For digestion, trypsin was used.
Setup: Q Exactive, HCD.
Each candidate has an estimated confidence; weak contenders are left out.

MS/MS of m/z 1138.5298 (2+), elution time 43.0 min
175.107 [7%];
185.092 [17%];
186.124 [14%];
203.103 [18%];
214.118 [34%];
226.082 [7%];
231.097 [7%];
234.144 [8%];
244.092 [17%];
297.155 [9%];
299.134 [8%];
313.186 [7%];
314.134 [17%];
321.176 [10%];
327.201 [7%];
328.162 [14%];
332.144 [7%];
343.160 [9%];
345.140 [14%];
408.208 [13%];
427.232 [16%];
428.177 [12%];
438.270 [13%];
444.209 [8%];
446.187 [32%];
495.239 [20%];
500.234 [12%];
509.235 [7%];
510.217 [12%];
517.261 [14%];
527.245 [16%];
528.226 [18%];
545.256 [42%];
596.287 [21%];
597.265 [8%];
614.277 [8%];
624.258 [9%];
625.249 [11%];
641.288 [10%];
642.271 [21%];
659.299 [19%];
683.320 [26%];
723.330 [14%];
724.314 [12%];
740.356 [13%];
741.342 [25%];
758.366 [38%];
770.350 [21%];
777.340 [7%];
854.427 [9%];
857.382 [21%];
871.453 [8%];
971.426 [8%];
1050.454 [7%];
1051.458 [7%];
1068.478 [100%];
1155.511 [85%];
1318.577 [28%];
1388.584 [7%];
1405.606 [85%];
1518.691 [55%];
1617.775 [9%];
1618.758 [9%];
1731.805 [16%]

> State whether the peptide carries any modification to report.
No.

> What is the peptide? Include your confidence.
* TTENVNVISYSPNSSSTSSSSK (prob. 0.99)

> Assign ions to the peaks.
[(234.144, "y2"), (321.176, "y3"), (408.208, "y4"), (495.239, "y5"), (596.287, "y6"), (683.320, "y7"), (770.350, "y8"), (857.382, "y9"), (971.426, "y10"), (1068.478, "y11"), (1155.511, "y12"), (1318.577, "y13"), (1405.606, "y14"), (1518.691, "y15"), (1731.805, "y17"), (203.103, "b2"), (332.144, "b3"), (446.187, "b4"), (545.256, "b5"), (659.299, "b6"), (758.366, "b7"), (871.453, "b8"), (1051.458, "y11-NH3"), (1388.584, "y14-NH3"), (185.092, "b2-H2O"), (314.134, "b3-H2O"), (428.177, "b4-H2O"), (527.245, "b5-H2O"), (528.226, "b5-NH3"), (641.288, "b6-H2O"), (642.271, "b6-NH3"), (740.356, "b7-H2O"), (741.342, "b7-NH3"), (854.427, "b8-NH3"), (175.107, "a2"), (517.261, "a5"), (186.124, "NV-CO internal"), (214.118, "NV internal"), (226.082, "EN-H2O internal"), (231.097, "TE internal"), (244.092, "EN internal"), (299.134, "SPN internal"), (313.186, "VNV internal"), (327.201, "NVI internal"), (328.162, "NVN internal"), (343.160, "ENV internal"), (345.140, "TEN internal"), (427.232, "NVNV internal"), (444.209, "TENV internal")]

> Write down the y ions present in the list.
y2, y3, y4, y5, y6, y7, y8, y9, y10, y11, y12, y13, y14, y15 and y17.

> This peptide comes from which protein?
LD17962p (stwl, Q9VUE5), residues 535 to 556.